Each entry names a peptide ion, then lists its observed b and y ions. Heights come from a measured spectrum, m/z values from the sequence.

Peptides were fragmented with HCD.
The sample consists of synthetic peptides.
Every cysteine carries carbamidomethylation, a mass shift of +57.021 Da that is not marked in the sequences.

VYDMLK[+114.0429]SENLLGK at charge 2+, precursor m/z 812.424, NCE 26
760.4199 ... 100% = y7
1002.5579 ... 88% = y8
204.1343 ... 64% = y2
378.1660 ... 62% = b3
1115.6418 ... 48% = y9
681.3583 ... 45% = y11++
864.4284 ... 39% = b6
762.8900 ... 37% = y12++
1361.7094 ... 34% = y11
317.2183 ... 30% = y3
1420.7141 ... 25% = b11
622.2905 ... 24% = b5
623.8448 ... 23% = y10++
1246.6824 ... 22% = y10
673.3879 ... 19% = y6
263.1390 ... 17% = b2
509.2065 ... 16% = b4
544.3453 ... 12% = y5
558.3246 ... 12% = y9++
1307.6300 ... 12% = b10
147.1128 ... 11% = y1
501.7826 ... 11% = y8++
430.3024 ... 10% = y4
951.4604 ... 9% = b7
1080.5031 ... 8% = b8
1477.7356 ... 8% = b12

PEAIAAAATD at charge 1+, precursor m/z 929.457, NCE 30
298.1397 ... 100% = b3
553.2980 ... 47% = b6
411.2238 ... 46% = b4
482.2609 ... 37% = b5
624.3351 ... 35% = b7
227.1026 ... 25% = b2
695.3723 ... 15% = b8
235.0925 ... 3% = y2
519.2409 ... 3% = y6
796.4199 ... 3% = b9
306.1296 ... 2% = y3
377.1667 ... 1% = y4
448.2038 ... 1% = y5

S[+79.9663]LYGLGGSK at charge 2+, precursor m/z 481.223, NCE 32
518.2933 ... 100% = y6
681.3566 ... 83% = y7
348.1878 ... 29% = y4
461.2718 ... 13% = y5
341.1819 ... 10% = y7++
794.4407 ... 9% = y8
147.1128 ... 7% = y1
291.1663 ... 7% = y3
234.1448 ... 6% = y2
281.0897 ... 3% = b2
444.1530 ... 3% = b3